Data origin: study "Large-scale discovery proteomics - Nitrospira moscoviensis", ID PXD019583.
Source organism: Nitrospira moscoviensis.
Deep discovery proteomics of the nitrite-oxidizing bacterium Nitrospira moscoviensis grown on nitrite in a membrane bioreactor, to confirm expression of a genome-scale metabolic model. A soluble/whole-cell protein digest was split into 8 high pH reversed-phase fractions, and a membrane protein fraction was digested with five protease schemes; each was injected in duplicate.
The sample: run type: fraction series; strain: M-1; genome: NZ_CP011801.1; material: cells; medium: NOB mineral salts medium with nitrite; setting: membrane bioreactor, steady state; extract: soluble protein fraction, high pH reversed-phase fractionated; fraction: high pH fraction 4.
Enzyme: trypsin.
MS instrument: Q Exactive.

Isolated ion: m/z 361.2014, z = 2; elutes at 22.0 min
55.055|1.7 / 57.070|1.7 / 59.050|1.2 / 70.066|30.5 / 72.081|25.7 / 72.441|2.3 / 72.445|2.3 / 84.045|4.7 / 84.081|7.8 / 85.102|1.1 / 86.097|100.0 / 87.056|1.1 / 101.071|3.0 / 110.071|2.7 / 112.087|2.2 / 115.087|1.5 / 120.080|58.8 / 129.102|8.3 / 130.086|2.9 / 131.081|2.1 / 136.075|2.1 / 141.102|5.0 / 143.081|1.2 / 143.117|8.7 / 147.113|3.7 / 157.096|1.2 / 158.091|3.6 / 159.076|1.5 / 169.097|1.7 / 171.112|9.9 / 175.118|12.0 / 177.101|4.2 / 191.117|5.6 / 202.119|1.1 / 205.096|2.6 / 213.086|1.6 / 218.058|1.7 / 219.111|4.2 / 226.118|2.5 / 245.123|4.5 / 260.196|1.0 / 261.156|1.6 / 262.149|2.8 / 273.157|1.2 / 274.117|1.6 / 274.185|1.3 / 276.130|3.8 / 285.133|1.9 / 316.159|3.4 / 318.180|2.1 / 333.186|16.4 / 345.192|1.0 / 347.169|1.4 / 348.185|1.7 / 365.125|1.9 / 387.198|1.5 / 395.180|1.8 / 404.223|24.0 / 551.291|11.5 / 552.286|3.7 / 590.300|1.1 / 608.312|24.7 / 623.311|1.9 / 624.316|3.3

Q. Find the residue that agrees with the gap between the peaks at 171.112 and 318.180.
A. Gap: 147.068 | Match: phenylalanine (F) | Residue mass: 147.068

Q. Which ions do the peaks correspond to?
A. 175.118: y(1), 262.149: y(2), 333.186: y(3), 404.223: y(4), 551.291: y(5), 608.312: y(6), 171.112: b(2), 318.180: b(3), 158.091: y(1)-NH3, 245.123: y(2)-NH3, 316.159: y(3)-NH3, 387.198: y(4)-NH3, 590.300: y(6)-H2O, 143.117: a(2), 115.087: int AA-CO, 131.081: int AS-CO, 143.081: int AA, 159.076: int AS, 177.101: int GF-CO, 191.117: int FA-CO, 205.096: int GF, 219.111: int FA, 347.169: int GFAA, 86.097: imm L/I, 112.087: imm R-NH3, 120.080: imm F

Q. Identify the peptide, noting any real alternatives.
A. LGFAASR
P(correct): 99%
Other contenders: nothing close

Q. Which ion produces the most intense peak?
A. mz=86.097; ion=imm L/I; description=the immonium ion of leucine or isoleucine

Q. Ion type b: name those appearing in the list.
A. b2 and b3.